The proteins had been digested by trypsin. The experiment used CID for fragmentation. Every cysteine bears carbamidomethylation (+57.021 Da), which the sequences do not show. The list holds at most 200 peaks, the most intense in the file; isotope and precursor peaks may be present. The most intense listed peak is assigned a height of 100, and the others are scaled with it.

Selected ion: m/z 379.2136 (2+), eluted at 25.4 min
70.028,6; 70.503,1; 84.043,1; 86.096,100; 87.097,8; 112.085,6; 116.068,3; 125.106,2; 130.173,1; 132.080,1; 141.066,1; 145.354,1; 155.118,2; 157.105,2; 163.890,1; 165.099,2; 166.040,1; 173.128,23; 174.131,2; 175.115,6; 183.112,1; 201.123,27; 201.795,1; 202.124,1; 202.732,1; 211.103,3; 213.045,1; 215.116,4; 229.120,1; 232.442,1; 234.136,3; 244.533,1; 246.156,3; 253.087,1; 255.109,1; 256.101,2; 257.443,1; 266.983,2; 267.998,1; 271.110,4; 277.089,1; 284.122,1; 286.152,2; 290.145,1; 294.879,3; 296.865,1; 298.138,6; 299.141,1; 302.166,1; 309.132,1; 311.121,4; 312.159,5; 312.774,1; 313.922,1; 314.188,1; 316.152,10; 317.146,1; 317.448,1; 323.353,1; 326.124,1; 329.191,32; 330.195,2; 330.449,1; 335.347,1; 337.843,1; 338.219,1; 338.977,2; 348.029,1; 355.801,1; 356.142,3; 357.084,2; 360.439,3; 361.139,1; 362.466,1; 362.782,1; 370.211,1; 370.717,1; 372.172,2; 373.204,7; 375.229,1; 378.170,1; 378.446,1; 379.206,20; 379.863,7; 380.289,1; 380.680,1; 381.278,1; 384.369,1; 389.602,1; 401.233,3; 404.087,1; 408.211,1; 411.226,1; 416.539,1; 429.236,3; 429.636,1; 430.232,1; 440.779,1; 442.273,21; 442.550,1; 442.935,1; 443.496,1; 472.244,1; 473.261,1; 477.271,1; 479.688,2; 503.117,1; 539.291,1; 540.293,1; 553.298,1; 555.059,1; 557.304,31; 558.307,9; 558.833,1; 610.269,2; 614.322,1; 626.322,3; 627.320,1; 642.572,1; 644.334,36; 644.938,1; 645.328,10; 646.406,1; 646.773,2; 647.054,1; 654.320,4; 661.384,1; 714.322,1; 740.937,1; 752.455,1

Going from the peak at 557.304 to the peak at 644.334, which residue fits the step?
Observed 87.030, residue mass 87.032, matched to serine (S).

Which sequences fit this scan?
LSDLPGR
Estimated confidence: 98%

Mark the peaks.
y1 175.115
y3 329.191
y4 442.273
y5 557.304
y6 644.334
b2 201.123
b3 316.152
b4 429.236
y2-NH3 215.116
y5-H2O 539.291
y6-H2O 626.322
b2-H2O 183.112
b3-H2O 298.138
b4-H2O 411.226
a2 173.128
p-H2O 2+ 370.211
int. DL 229.120
L/I immonium 86.096
L/I immonium isotope 87.097
a2 isotope 174.131
b2 isotope 202.124
b3-H2O isotope 299.141
y3 isotope 330.195
y5 isotope 558.307
y6-H2O isotope 627.320

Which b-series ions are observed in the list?
b2, b3 and b4.

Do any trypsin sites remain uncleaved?
The peptide contains none.

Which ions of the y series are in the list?
y1, y3, y4, y5 and y6.

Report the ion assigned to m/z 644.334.
The peak at m/z 644.334 is the ion y6, which here means the last 6 residues (SDLPGR), charge 1+.